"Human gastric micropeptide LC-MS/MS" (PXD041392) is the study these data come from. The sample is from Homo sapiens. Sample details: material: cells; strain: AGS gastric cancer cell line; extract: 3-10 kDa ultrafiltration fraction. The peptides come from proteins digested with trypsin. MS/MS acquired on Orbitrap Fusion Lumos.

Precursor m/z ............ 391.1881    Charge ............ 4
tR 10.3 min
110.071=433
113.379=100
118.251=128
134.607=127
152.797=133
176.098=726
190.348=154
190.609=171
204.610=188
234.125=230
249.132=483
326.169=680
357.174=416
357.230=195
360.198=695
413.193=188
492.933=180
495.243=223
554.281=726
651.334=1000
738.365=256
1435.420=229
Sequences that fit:
  GRHGSGSGQSPGHGQR (confidence 99%)
PTMs: none
Elemental formula: C60H96N28O22
Theoretical neutral mass: 1560.7254 Da
Precursor error: -1.3 ppm
Explained intensity: 71%
From protein: Hornerin (HRNR, Q86YZ3)
Residues: 881-896
Protein's organism: Homo sapiens
Measured neutral mass: 1560.723 Da
Residues whose order the peaks leave open: G1-H3, G6-Q9, G14-R16
Fragment matches:
110.071=433 [H immonium]
113.379=100 [?]
118.251=128 [?]
134.607=127 [?]
152.797=133 [?]
176.098=726 [b(3)(2+)]
190.348=154 [?]
190.609=171 [?]
204.610=188 [b(4)(2+)]
234.125=230 [?]
249.132=483 [y(4)(2+)]
326.169=680 [y(6)(2+)]
357.174=416 [?]
357.230=195 [?]
360.198=695 [y(3)]
413.193=188 [?]
492.933=180 [?]
495.243=223 [b(5)]
554.281=726 [y(5)]
651.334=1000 [y(6)]
738.365=256 [y(7)]
1435.420=229 [?]